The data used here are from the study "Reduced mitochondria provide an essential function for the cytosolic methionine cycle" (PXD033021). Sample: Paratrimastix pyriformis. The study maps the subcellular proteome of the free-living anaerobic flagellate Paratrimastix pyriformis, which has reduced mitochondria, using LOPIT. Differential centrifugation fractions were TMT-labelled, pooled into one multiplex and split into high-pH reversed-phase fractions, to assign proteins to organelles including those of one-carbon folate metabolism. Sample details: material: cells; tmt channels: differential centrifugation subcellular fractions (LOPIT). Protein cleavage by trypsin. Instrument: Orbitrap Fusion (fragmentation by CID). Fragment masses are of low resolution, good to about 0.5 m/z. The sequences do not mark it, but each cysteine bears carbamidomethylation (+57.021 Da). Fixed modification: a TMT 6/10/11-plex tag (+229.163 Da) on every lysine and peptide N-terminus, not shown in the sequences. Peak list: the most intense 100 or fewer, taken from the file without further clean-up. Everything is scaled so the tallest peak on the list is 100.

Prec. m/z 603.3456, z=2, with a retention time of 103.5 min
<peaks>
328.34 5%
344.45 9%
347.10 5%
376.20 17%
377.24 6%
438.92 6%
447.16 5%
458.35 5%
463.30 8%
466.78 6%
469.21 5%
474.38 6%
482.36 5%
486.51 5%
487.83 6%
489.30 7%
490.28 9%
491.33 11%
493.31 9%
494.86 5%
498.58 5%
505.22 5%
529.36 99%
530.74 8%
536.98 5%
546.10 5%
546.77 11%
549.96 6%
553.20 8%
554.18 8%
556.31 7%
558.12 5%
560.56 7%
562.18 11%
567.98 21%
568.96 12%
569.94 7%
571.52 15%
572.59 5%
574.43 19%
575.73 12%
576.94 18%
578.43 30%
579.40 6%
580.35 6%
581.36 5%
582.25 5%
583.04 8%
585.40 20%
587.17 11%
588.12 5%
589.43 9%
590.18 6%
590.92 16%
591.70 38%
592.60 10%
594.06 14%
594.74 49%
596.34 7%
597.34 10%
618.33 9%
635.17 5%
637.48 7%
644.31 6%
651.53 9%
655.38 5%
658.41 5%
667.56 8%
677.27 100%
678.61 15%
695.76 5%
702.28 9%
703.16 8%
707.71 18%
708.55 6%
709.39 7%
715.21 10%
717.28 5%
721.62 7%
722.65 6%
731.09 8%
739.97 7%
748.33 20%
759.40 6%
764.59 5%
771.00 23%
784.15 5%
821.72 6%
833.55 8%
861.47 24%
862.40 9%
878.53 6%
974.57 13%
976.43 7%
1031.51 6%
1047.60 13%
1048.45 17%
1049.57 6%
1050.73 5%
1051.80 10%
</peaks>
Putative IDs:
#1 NFADALIGR: 0.99
Modifications: only the fixed ones | Molecular formula: C51[13C]4H89N14[15N]O15 | Share of listed intensity explained: 31% | Bonds covered: 7 of 8 | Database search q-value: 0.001 | Protein's organism: Paratrimastix pyriformis | Neutral mass: 1204.677 Da | Stretches of unproven order: N1-F2
Peak annotations:
458.35 y4
529.36 y5 +A
644.31 y6 +D
491.33 b2 +NF
562.18 b3 +A
677.27 b4 +D
748.33 b5 +A
861.47 b6 +L
974.57 b7 +I
1031.51 b8 +G
463.30 a2
594.74 precursor-H2O++